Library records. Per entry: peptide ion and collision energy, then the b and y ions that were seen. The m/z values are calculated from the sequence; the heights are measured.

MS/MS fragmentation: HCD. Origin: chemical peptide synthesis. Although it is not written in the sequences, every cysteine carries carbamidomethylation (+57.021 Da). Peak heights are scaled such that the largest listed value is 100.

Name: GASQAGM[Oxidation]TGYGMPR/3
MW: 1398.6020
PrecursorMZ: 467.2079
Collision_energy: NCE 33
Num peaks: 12
129.066 29 b2
175.119 32 y1
216.098 39 b3
272.172 39 y2
312.152 4 y5++
344.156 3 b4
403.212 10 y3
415.194 2 b5
460.234 100 y4
623.297 39 y5
680.318 19 y6
781.366 4 y7

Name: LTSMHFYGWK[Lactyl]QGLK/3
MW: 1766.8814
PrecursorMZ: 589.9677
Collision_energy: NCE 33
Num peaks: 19
147.113 33 y1
215.139 30 b2
260.197 13 y2
317.218 44 y3
323.200 4 y5++
445.277 37 y4
645.393 48 y5
668.346 61 y10++
717.339 5 b6
726.342 5 b11++
733.866 9 y11++
777.382 25 y12++
827.906 54 y13++
831.472 18 y6
888.494 77 y7
937.424 6 b8
1051.557 100 y8
1198.625 91 y9
1335.684 14 y10

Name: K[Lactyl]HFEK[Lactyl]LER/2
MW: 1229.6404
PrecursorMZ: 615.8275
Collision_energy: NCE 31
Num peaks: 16
175.119 66 y1
304.162 15 y2
338.182 99 b2
407.708 2 b5++
417.246 9 y3
447.240 4 y6++
485.251 13 b3
515.769 64 y7++
614.293 3 b4
617.362 19 y4
746.404 31 y5
814.409 5 b5
893.473 100 y6
927.493 5 b6
1030.532 12 y7
1056.536 2 b7

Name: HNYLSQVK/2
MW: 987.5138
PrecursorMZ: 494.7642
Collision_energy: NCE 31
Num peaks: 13
147.113 100 y1
246.181 15 y2
252.109 42 b2
264.632 9 b4++
374.240 10 y3
415.172 8 b3
461.272 27 y4
574.356 17 y5
615.289 12 b5
737.419 20 y6
743.347 15 b6
842.416 6 b7
851.462 54 y7

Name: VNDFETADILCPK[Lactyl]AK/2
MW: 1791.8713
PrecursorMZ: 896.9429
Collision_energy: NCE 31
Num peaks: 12
147.113 23 y1
214.119 28 b2
218.150 11 y2
329.146 72 b3
418.266 6 y3
476.214 10 b4
515.319 100 y4
605.257 5 b5
823.890 6 b14++
892.368 3 b8
1005.452 5 b9
1087.582 2 y9

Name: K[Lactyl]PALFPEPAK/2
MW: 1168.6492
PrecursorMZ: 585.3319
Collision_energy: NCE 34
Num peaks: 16
147.113 34 y1
218.150 16 y2
298.176 22 b2
315.203 100 y3
363.713 2 b6++
369.213 58 b3
444.245 5 y4
482.297 20 b4
485.274 26 y9++
541.298 89 y5
629.366 23 b5
688.366 48 y6
801.451 34 y7
855.461 19 b7
872.488 62 y8
969.540 76 y9